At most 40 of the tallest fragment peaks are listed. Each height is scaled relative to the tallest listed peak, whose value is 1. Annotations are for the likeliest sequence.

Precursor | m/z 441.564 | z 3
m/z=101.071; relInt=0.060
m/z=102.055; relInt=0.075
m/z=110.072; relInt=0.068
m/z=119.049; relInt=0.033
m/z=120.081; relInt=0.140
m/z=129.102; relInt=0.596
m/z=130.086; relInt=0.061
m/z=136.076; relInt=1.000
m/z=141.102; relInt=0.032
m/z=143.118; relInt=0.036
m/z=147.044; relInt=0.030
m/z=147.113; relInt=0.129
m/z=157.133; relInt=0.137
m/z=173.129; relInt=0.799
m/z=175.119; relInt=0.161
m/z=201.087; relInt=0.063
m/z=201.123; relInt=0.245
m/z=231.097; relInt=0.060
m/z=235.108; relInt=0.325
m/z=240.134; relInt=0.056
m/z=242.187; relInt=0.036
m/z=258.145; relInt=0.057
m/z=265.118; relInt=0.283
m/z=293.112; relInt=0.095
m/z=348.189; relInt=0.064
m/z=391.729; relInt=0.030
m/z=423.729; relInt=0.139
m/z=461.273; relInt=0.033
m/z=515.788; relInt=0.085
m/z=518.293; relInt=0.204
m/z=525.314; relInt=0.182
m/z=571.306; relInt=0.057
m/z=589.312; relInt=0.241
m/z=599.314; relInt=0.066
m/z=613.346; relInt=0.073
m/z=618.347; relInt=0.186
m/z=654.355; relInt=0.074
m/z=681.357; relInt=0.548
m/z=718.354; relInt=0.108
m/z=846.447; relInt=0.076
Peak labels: y1 +R = 175.12; y5 = 589.31; y6 +E = 718.35; y7 +K = 846.45; y7(2+) = 423.73; y9(2+) +AL = 515.79; b2 +YE = 293.11; y5-64 = 525.31; y6-64 = 654.36; y7-64(2+) = 391.73; y10-18(2+) = 571.31; a2 = 265.12; imm(E) = 102.06; imm(Y) = 136.08
Putative IDs:
1. YEALKEPM[Oxidation]VAR - 99%
Calculated mass: 1321.6700 Da; Observed mass: 1321.670 Da; Residues the ladder does not order: Y1-E2, A3-L4, P7-A10

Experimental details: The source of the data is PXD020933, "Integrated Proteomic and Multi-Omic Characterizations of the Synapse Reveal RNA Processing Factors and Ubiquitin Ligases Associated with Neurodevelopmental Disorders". Organisms in this study: Homo sapiens and Mus musculus. The study maps the composition of the excitatory synapse by proteomics of postsynaptic density (PSD) preparations from human iPSC-derived induced neurons and third-trimester fetal human cortex. It also maps the interactors of the neurodevelopmental disorder proteins CUL3 and DDX3X by immunoprecipitation from adult mouse cortex, with IgG as control. Conditions of this sample: material: fetal cortex; time: third trimester; extract: postsynaptic density fraction. Cleaved with trypsin. These are HCD spectra acquired on Q Exactive.